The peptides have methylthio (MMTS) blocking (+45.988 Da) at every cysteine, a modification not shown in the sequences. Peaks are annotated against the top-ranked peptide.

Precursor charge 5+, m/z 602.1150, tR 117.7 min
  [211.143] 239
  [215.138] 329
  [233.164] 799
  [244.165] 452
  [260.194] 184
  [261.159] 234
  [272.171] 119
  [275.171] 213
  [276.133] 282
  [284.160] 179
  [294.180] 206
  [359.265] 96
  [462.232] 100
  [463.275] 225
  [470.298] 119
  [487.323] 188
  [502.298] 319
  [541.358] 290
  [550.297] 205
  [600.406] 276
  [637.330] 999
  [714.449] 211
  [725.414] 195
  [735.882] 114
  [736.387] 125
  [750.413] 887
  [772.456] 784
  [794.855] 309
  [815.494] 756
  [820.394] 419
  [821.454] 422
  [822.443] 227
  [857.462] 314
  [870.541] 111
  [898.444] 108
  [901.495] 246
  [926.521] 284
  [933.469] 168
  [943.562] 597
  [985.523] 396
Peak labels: 260.194 [y2 +LK]; 359.265 [y3 +V]; 487.323 [y4 +Q]; 244.165 [y4 2+]; 600.406 [y5 +I]; 772.456 [y7 +GD]; 901.495 [y8 +E]; 470.298 [y4-NH3]; 985.523 [y9-NH3]
Call: APLEDDDKKPDDDKIVPLTEGDIQVLK 60%
Precursor neutral mass: 3005.539 Da

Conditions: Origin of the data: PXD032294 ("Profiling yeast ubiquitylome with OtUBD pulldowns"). The analysed material came from Saccharomyces cerevisiae. Sample details: material: whole cell lysate, affinity pulldown eluate; medium: YPD; time: mid-exponential phase. Proteolysis: trypsin. Tandem mass spectra were obtained on Q Exactive.